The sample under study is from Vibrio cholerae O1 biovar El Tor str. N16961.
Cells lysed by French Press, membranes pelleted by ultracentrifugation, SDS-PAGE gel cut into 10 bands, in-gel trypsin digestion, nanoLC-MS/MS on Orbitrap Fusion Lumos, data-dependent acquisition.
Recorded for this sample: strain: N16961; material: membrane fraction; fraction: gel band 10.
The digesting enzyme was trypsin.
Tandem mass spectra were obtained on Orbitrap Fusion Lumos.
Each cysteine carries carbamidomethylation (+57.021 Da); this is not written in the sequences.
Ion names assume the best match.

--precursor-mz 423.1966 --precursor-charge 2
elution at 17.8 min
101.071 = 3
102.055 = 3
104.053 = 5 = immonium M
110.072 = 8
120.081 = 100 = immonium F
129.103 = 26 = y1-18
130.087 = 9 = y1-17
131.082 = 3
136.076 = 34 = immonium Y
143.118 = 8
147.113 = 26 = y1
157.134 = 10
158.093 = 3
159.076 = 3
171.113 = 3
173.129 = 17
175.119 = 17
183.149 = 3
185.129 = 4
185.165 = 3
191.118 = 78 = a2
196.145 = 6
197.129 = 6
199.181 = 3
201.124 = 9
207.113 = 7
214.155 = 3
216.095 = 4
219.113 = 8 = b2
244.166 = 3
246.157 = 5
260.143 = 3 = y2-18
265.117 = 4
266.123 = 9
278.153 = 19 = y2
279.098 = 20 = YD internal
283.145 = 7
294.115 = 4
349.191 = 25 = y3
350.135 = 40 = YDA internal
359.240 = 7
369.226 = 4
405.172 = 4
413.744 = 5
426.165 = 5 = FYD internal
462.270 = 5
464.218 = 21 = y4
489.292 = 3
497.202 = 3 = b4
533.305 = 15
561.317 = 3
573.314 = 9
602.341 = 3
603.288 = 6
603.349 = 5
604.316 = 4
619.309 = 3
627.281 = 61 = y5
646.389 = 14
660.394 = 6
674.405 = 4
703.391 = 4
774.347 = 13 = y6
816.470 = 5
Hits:
1. AFYDAMK (99%)
PTMs: none | Formula: C39H56N8O11S | Calculated monoisotopic mass: 844.3789 Da | Matched intensity: 65% | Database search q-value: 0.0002 | Precursor neutral mass: 844.379 Da | Residues the ladder does not order: none